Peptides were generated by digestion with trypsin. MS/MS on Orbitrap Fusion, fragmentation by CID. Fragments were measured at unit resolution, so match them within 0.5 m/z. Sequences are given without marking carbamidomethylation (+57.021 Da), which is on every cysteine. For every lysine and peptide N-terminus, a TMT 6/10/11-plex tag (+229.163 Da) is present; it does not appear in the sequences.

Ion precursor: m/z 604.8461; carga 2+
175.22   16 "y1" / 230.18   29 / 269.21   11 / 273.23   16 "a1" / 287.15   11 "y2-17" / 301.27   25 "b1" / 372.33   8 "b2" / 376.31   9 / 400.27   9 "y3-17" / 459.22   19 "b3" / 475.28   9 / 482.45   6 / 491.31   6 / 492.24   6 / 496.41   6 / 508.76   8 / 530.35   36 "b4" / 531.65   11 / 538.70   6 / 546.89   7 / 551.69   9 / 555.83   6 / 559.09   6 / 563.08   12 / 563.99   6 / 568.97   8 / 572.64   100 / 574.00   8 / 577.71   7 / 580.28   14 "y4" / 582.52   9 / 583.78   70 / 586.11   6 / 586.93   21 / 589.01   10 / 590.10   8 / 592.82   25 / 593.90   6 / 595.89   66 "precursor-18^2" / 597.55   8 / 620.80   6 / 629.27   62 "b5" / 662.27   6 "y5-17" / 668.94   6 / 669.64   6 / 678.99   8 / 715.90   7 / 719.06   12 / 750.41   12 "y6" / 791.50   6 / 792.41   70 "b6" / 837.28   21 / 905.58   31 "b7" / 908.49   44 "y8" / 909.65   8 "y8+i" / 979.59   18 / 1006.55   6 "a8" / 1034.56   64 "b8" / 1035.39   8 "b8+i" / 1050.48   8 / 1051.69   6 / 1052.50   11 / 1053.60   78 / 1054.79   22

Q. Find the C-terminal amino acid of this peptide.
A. Arginine [R].

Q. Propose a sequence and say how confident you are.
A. AASAVYIER
Certainty: high

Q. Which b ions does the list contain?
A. b1, b2, b3, b4, b5, b6, b7 and b8.

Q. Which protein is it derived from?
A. Ubiquitin protein ligase (PAPYR_2653, A0ABQ8UQQ8), residues 4776 to 4784.

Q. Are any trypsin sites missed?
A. Missed sites: 0.